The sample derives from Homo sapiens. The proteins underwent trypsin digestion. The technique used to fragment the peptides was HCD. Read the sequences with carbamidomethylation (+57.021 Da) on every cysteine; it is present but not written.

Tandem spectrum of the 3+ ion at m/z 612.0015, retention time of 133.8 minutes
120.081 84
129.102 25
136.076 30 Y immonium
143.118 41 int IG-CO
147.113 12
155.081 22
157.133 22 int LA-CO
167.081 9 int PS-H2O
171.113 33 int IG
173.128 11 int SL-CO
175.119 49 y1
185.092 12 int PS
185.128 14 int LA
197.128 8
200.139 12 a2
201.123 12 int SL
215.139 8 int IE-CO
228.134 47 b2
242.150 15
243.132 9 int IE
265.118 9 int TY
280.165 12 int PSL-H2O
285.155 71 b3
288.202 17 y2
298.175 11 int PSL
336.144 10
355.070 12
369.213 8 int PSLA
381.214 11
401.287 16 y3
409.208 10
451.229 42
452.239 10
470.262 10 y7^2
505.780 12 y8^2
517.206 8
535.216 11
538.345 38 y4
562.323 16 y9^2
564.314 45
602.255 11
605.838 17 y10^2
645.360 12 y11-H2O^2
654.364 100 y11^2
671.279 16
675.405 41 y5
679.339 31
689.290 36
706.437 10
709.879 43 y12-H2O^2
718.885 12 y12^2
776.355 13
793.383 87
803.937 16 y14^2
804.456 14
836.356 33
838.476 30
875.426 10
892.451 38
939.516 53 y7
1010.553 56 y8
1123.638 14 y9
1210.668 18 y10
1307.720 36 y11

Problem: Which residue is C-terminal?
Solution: That is arginine (R).

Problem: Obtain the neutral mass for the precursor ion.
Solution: Computed: 1832.983 Da. Method: (m/z − 1.00728) × 3.

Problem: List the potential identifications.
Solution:
1. [Carbamyl]-AIGIEPSLATYHHIIR (99%)

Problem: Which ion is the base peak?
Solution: It is y11^2 at m/z 654.364: the last 11 residues (PSLATYHHIIR), charge 2+.

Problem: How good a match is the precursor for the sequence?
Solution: Using the theoretical m/z of 612.0038, one obtains an error of -3.8 ppm.

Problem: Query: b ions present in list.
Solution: b2 and b3.

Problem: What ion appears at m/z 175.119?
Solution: Identity of m/z 175.119: y1 - the last residue (R), charge 1+.